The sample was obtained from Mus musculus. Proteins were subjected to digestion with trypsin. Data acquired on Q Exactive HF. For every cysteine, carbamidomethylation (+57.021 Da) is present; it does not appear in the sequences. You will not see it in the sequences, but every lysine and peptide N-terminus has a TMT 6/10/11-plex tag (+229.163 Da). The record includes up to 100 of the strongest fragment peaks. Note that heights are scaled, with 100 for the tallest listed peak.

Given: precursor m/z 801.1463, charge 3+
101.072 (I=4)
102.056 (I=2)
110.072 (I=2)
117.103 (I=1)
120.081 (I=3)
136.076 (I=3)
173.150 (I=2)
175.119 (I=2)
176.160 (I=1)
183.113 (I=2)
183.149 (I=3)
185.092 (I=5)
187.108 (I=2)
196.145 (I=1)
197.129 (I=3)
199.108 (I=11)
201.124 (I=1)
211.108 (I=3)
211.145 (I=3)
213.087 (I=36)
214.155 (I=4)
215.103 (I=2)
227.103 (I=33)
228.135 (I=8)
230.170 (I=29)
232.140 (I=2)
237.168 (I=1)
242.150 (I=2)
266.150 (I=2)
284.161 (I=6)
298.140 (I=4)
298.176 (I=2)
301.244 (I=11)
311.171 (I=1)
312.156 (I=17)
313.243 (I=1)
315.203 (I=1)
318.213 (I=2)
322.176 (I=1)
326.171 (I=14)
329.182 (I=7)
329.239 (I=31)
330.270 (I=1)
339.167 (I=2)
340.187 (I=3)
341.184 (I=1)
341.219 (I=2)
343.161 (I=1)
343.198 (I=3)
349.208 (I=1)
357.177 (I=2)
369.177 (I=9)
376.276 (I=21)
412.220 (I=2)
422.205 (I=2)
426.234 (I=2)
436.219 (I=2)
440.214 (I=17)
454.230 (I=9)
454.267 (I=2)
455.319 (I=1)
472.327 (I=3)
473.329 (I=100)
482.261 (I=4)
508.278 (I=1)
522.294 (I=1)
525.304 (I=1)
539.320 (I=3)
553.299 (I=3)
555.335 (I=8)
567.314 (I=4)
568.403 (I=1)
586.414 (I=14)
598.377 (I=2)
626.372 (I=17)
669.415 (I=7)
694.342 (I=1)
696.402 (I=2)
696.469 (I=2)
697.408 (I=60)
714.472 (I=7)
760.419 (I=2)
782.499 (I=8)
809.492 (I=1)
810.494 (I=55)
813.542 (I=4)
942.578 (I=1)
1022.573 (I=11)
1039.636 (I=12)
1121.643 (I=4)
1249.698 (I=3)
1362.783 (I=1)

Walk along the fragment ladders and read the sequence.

Precursor neutral mass is 2400.417 Da (m/z 801.1463, charge state 3+).

In the y series, reading runs from the C-terminus and begins at water plus a proton (19.018):
y1 376.276: +357.258 = K(+229.16)
y2 473.329: +97.053 = P
y3 586.414: +113.085 = L/I
y4 714.472: +128.058 = Q
y5 813.542: +99.070 = V
y6 942.578: +129.036 = E
y7 1039.636: +97.058 = P
From: last y ion; to: whole peptide (MH+); difference: 1361.79 = residues left unassigned

b ions read from the N-terminal end; the starting point is a proton (1.007):
b1 329.239: +328.232 = V with the terminal +229.16
b3 555.335: +226.096 = a mass that would fit E + P
b4 626.372: +71.037 = A
b5 697.408: +71.036 = A
b6 810.494: +113.086 = L/I
b8 1022.573: +212.079 = a mass that would fit D + P
b9 1121.643: +99.070 = V
b10 1249.698: +128.055 = Q
b11 1362.783: +113.085 = L/I

Together the steps give V[226.096 Da]AAL[212.079 Da]VQLPEVQLPK, with each open stretch written as its mass. Any L could be I.

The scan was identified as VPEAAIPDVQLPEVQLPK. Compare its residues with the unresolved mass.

226.096 = PE (calculated 226.095)
212.079 = PD (calculated 212.080)
Calculated mass 2400.403 Da; observed 2400.417 Da.

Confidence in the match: 0.99
Marked peaks: 473.329 is y2 | 697.408 is b5 | 810.494 is b6 | 213.087 is int PD | 227.103 is int PE | 329.239 is b1 | 230.170 is cleaved tag | 376.276 is y1 | 626.372 is b4 | 312.156 is int PDV | 440.214 is int PDVQ | 586.414 is y3 | 326.171 is int IPD | 1039.636 is y7 | 199.108 is int PE-CO | 1022.573 is b8 | 301.244 is a1 | 454.230 is int PEVQ | 369.177 is int PEAA | 782.499 is a6 | 228.135 is int VQ | 555.335 is b3 | 714.472 is y4 | 669.415 is a5 | 185.092 is int PD-CO | 101.072 is imm(Q) | 813.542 is y5 | 298.140 is int PEA | 1121.643 is b9 | 482.261 is int PEAAI | 567.314 is int PEVQL | 214.155 is int QL-CO | 1249.698 is b10 | 211.145 is int IP | 340.187 is int LPE | 553.299 is int PDVQL | 183.149 is int IP-CO | 242.150 is int QL | 341.219 is int VQL | 598.377 is a4 | 187.108 is int DV-CO | 102.056 is imm(E) | 215.103 is int DV | 357.177 is int EVQ | 339.167 is int EVQ-H2O | 942.578 is y6 | 237.168 is y2(2+) | 322.176 is int LPE-H2O | 1362.783 is b11 | 343.161 is int DVQ | 568.403 is y3-H2O | 455.319 is y2-H2O